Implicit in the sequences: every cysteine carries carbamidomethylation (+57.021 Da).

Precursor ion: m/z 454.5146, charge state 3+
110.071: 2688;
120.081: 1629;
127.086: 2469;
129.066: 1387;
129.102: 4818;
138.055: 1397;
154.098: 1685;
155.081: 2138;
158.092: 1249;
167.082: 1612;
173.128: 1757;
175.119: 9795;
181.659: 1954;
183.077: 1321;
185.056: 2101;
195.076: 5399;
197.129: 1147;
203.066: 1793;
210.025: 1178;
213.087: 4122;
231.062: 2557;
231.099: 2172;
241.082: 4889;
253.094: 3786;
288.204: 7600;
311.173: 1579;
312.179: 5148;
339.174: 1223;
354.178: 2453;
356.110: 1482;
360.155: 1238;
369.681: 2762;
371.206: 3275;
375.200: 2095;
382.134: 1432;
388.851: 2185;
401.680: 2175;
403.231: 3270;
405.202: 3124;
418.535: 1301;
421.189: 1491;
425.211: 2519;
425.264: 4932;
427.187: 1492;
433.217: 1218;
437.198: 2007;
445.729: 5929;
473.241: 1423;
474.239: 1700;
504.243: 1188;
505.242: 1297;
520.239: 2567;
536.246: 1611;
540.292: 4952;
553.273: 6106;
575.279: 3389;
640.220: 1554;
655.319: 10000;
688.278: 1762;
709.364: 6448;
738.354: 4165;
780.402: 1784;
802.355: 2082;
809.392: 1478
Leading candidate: EEDDAM[Oxidation]DDLHR (confident, 99%)
Chemical formula: C52H80N16O25S
Calculated mass: 1360.5201 Da
Explained intensity: 36%
Bonds covered: 7 of 10
Protein: Phosphate-specific transport system accessory protein PhoU homolog 2 (phoU2, P9WI95)
Neutral mass: 1360.522 Da
Order not shown by the fragments: E1-D4
Peak assignments: y5 at 655.319, y1 at 175.119, y2 at 312.179, y4 at 540.292, y3 at 425.264, b2-H2O at 241.082, y6-CH4SO at 738.354, y7-CH4SO++ at 405.202, y6-CH4SO++ at 369.681, Imm-H at 110.071, y6++ at 401.680, a2 at 231.099, y6 at 802.355, y7++ at 437.198, b3-H2O at 356.110, y7-CH4SO at 809.392, y1-NH3 at 158.092

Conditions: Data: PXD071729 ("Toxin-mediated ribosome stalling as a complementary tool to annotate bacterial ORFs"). Species: Mycobacterium tuberculosis H37Rv. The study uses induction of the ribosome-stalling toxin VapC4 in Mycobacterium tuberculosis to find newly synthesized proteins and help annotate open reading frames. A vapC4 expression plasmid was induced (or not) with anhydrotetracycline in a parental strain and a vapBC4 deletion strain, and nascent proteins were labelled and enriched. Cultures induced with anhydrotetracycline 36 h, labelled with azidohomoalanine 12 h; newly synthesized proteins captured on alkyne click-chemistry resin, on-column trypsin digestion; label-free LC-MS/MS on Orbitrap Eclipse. Proteolysis: trypsin. Instrument | Orbitrap Eclipse.